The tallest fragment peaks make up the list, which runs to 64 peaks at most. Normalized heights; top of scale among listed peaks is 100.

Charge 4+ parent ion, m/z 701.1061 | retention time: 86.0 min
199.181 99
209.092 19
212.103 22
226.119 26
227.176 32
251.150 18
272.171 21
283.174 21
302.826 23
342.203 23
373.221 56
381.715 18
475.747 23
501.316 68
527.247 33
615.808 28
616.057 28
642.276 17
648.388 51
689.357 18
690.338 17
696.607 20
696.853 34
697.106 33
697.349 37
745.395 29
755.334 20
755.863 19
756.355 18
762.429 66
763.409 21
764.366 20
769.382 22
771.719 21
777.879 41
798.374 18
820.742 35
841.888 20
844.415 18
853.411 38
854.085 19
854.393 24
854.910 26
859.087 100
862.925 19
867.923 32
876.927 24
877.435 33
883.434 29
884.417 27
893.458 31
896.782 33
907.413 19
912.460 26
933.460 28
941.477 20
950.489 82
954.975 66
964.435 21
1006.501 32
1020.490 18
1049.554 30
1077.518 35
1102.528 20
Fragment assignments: none
Plausible peptides: no reliable match

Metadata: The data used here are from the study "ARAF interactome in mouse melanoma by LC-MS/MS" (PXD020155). This one is from Mus musculus. Conditions of this sample: strain: NRAS-mutated mouse melanoma cells; material: cultured melanoma cells; medium: HAM F-12 with 10% fetal bovine serum; extract: anti-ARAF immunoprecipitation, on-bead tryptic digest. For digestion, trypsin was used. These are HCD spectra acquired on Q Exactive HF-X.